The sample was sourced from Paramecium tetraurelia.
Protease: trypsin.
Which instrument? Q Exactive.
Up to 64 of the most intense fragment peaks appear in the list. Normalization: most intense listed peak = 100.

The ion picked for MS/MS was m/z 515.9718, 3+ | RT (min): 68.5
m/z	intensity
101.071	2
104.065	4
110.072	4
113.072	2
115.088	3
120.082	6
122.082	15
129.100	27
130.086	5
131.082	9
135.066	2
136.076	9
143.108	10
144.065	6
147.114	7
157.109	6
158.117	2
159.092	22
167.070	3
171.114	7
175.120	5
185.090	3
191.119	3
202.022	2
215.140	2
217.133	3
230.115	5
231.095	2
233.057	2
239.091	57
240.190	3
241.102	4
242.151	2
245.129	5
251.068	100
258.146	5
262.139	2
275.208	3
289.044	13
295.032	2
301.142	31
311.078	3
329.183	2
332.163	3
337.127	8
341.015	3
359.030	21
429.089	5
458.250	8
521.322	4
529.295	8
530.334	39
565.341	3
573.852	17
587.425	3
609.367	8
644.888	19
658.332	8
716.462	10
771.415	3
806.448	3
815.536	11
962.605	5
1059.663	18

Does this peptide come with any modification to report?
No modifications to list.

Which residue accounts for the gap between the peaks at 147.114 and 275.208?
Taking the difference yields 128.094, in agreement with lysine (K), residue mass 128.095.

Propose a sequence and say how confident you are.
ASVAASPFVEALKKK
Confidence: 99%

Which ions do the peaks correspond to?
147.114,y1
275.208,y2
587.425,y5
716.462,y6
815.536,y7
962.605,y8
1059.663,y9
530.334,y9^2
573.852,y10^2
609.367,y11^2
644.888,y12^2
258.146,b3
329.183,b4
130.086,y1-NH3
521.322,y9-H2O^2
565.341,y10-NH3^2
131.082,a2
230.115,AAS internal
242.151,VAA internal
332.163,SPF internal
120.082,imm. F

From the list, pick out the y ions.
y1, y2, y5, y6, y7, y8, y9, y10, y11 and y12.